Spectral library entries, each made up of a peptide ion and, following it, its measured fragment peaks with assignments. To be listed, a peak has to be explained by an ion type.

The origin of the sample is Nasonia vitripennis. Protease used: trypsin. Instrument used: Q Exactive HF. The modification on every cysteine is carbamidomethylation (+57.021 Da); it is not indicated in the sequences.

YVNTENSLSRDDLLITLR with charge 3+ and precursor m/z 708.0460
[175.118,1509] [y1]
[186.123,2037] [y3-H2O++]
[235.144,6948] [a2]
[263.138,1876] [b2]
[502.332,553] [y4]
[701.400,544] [y12++]
[728.499,798] [y6]
[758.430,2291] [y13++]
[822.946,1317] [y14++]
[864.469,651] [y15-H2O++]
[873.474,2281] [y15++]
[921.492,1461] [y16-H2O++]
[921.984,2450] [y16-NH3++]
[930.493,10000] [y16++]
[980.030,1203] [y17++]
Probability correct: 0.99

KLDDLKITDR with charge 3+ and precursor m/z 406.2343
[86.097,10000] [imm(L/I)]
[101.108,261] [a1]
[112.087,445] [imm(R-NH3)]
[158.091,400] [y1-NH3]
[175.119,3864] [y1]
[225.160,282] [b2-NH3]
[242.185,709] [b2]
[290.144,561] [y2]
[293.170,237] [b5++]
[308.174,880] [y5-NH3++]
[316.689,818] [y5++]
[344.143,1068] [int LDD]
[357.212,515] [b3]
[373.233,1598] [y6++]
[391.192,3350] [y3]
[400.558,283] [precursor-NH3+++]
[430.743,470] [y7++]
[455.211,1459] [b4-NH3]
[472.238,1163] [b4]
[488.258,1241] [y8++]
[504.277,6235] [y4]
[544.801,1606] [y9++]
[585.323,620] [b5]
[615.342,218] [y5-NH3]
[632.375,1025] [y5]
Probability correct: 0.99

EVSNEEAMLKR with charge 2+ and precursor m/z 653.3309
[102.055,1190] [a1]
[175.119,5580] [y1]
[201.123,10000] [a2]
[211.108,1185] [b2-H2O]
[229.118,1956] [b2]
[303.213,1030] [y2]
[416.297,1083] [y3]
[495.752,934] [y8++]
[530.763,798] [y9-NH3++]
[539.268,3905] [y9++]
[541.221,680] [b5-H2O]
[547.334,1963] [y4]
[618.372,3346] [y5]
[644.323,4635] [precursor-H2O++]
[747.417,3757] [y6]
[876.453,2901] [y7]
[990.492,2234] [y8]
[1060.500,745] [y9-NH3]
[1077.541,7036] [y9]
Probability correct: 0.90

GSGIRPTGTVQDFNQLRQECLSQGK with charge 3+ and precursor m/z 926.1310
[204.134,6611] [y2]
[216.096,612] [int SQ]
[242.148,1203] [int QL]
[314.179,1758] [y3-H2O]
[315.165,2506] [b4]
[332.192,2332] [y3]
[419.224,5066] [y4]
[471.268,1947] [b5]
[532.299,1387] [y5]
[692.327,1653] [y6]
[804.400,7746] [y13++]
[821.381,584] [y7]
[827.420,1119] [b16-H2O++]
[914.463,3770] [b17++]
[920.458,10000] [precursor-NH3+++]
[1043.023,3910] [b19++]
[1054.523,1296] [y18++]
[1123.022,1289] [b20++]
[1153.557,2301] [y20++]
[1169.586,8238] [b12]
[1179.585,6102] [b21++]
[1201.582,1150] [y10-NH3]
[1214.095,1962] [b22-H2O++]
[1218.616,595] [y10]
[1223.097,5701] [b22++]
[1278.628,733] [b23-NH3++]
[1287.124,6545] [b23++]
[1315.629,3461] [b24++]
[1430.680,562] [b14]
Probability correct: 0.99